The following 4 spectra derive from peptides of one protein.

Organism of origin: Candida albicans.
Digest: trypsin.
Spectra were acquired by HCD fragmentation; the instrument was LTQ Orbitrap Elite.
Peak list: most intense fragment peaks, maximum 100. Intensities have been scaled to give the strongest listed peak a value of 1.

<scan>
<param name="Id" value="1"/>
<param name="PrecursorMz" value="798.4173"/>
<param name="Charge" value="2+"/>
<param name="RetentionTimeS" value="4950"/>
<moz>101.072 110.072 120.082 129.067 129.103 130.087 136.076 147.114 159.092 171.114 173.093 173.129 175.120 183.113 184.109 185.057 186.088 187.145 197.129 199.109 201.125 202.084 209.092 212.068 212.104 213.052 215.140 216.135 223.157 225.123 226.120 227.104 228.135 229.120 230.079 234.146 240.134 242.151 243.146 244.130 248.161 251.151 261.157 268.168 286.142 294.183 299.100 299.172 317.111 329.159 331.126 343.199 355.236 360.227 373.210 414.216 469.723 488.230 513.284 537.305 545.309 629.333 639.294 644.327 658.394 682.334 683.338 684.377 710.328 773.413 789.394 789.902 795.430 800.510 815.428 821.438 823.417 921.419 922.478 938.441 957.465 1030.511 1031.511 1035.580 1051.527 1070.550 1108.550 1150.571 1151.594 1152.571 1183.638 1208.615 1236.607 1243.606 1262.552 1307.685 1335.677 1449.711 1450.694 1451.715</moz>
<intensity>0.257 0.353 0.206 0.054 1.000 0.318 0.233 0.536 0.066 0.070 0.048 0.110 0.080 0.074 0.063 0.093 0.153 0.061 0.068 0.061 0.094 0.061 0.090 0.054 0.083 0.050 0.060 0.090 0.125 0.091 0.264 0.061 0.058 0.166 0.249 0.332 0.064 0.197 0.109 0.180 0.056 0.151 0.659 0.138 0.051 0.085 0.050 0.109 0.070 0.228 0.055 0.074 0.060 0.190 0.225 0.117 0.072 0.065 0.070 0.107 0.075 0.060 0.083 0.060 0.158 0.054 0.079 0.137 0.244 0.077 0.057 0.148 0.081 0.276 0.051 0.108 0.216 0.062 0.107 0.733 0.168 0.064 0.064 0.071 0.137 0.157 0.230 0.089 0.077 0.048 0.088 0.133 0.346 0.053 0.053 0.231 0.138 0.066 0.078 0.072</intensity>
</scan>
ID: RGDFYAIDLGQVNK (prob. 99%)
Assigned peaks:
147.114,y1
261.157,y2
360.227,y3
545.309,y5
658.394,y6
773.413,y7
329.159,b3
639.294,b5
710.328,b6
823.417,b7
938.441,b8
469.723,b8++
1051.527,b9
1108.550,b10
1236.607,b11
1335.677,b12
1449.711,b13
129.103,y1-H2O
130.087,y1-NH3
243.146,y2-H2O
244.130,y2-NH3
343.199,y3-NH3
683.338,y12-NH3++
921.419,b8-NH3
682.334,a6
1208.615,a11
1307.685,a12
789.902,precursor-NH3++
286.142,int DLG
299.172,int LGQ
101.072,immonium Q
120.082,immonium F
136.076,immonium Y
Looks chimeric with: DNSQDLTHFGFVSK, 2+, precursor 797.88. Ions: b2 230.079, y2 234.146, b3 317.111, y5 537.305, y6 684.377, y7 821.438, y8 922.478, b11 1262.552

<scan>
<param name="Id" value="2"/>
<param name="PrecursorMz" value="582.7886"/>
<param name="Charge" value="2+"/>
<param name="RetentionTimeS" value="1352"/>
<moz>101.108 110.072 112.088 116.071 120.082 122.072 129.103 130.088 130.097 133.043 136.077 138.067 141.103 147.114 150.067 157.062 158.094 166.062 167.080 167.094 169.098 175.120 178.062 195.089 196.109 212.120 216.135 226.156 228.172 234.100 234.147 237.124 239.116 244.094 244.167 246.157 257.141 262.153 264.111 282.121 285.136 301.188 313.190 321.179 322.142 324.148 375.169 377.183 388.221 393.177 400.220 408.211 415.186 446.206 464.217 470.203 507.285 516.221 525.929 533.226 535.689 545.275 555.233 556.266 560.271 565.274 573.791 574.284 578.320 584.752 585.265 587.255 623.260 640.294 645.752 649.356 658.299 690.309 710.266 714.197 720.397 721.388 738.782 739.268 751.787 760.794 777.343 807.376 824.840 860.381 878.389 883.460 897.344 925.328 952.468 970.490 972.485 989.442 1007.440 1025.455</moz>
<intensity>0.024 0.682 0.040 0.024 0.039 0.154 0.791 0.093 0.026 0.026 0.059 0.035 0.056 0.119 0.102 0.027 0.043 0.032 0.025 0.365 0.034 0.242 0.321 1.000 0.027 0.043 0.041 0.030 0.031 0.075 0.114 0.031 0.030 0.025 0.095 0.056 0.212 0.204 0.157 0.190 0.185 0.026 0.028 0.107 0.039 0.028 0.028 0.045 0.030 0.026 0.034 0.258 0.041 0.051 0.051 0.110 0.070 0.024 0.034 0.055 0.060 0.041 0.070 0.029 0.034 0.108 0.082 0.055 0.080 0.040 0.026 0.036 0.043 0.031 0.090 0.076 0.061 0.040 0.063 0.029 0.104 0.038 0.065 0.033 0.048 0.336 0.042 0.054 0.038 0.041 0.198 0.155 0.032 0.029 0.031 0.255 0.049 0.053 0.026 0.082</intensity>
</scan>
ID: GHSYAAAVSSSK (prob. 99%)
Assigned peaks:
147.114,y1
234.147,y2
321.179,y3
408.211,y4
507.285,y5
578.320,y6
649.356,y7
720.397,y8
883.460,y9
970.490,y10
195.089,b2
282.121,b3
516.221,b5
587.255,b6
658.299,b7
129.103,y1-H2O
130.088,y1-NH3
216.135,y2-H2O
545.275,y11-H2O++
264.111,b3-H2O
640.294,b7-H2O
167.094,a2
313.190,int AAAV
322.142,int SYA
377.183,int YAAA
393.177,int SYAA
101.108,immonium K
110.072,immonium H
136.077,immonium Y

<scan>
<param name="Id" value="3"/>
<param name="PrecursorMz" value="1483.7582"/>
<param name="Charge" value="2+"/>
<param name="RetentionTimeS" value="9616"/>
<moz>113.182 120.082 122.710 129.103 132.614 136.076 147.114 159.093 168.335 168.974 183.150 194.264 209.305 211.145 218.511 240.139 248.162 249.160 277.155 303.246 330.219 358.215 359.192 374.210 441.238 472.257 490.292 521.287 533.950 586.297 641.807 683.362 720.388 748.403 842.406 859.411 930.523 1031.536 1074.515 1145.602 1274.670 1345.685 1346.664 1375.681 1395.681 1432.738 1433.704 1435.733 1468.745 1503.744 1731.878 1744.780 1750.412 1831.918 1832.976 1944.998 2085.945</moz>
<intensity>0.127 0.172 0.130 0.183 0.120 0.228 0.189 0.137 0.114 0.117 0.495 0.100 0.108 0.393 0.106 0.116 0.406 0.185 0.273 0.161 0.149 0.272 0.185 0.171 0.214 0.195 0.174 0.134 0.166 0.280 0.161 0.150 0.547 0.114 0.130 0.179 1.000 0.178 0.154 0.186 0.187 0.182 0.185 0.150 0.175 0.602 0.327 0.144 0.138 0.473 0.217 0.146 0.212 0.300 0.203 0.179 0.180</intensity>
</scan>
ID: YLPLFNNC(+57.02)LTNLAGTENTPITELETK (prob. 99%)
Assigned peaks:
147.114,y1
248.162,y2
490.292,y4
720.388,y6
930.523,y8
1145.602,y10
1274.670,y11
1375.681,y12
1432.738,y13
1503.744,y14
1831.918,y17
1944.998,y18
1345.685,y24++
277.155,b2
374.210,b3
748.403,b6
129.103,y1-H2O
359.192,y3-H2O
249.160,a2
183.150,int LP-CO
211.145,int LP
358.215,int PLF
441.238,int PITE
472.257,int PLFN
683.362,int PITELE
120.082,immonium F
136.076,immonium Y

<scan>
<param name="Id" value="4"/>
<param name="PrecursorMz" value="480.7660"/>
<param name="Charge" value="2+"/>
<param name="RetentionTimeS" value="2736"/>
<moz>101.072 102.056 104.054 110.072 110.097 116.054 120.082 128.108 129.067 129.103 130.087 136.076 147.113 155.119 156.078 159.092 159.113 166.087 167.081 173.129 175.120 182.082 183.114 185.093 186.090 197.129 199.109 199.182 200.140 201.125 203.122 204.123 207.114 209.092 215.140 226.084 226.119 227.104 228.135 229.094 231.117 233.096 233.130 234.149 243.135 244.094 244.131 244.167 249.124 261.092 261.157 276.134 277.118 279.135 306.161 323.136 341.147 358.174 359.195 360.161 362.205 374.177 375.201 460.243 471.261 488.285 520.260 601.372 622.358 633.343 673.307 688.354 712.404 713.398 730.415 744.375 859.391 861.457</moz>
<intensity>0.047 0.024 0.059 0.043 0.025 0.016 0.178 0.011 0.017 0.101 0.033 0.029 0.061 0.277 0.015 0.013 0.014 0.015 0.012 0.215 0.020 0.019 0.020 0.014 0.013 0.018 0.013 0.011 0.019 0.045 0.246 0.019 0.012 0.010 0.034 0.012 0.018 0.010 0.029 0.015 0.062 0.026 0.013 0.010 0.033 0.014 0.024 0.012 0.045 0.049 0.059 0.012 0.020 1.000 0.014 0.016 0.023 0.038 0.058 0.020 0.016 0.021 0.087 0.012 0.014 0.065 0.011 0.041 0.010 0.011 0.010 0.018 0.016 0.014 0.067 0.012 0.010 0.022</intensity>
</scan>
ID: VMEIINNK (prob. 99%)
Assigned peaks:
147.113,y1
261.157,y2
375.201,y3
488.285,y4
601.372,y5
730.415,y6
861.457,y7
231.117,b2
360.161,b3
129.103,y1-H2O
130.087,y1-NH3
244.131,y2-NH3
358.174,y3-NH3
471.261,y4-NH3
712.404,y6-H2O
203.122,a2
374.177,int MEI
102.056,immonium E
104.054,immonium M

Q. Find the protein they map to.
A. Presequence protease, mitochondrial (CYM1, Q5A301).

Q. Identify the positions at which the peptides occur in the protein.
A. VMEIINNK (404-411), RGDFYAIDLGQVNK (573-586), YLPLFNNCLTNLAGTENTPITELETK (618-643), GHSYAAAVSSSK (727-738).

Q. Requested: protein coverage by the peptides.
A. 6% of the protein: 60 of 1034 residues.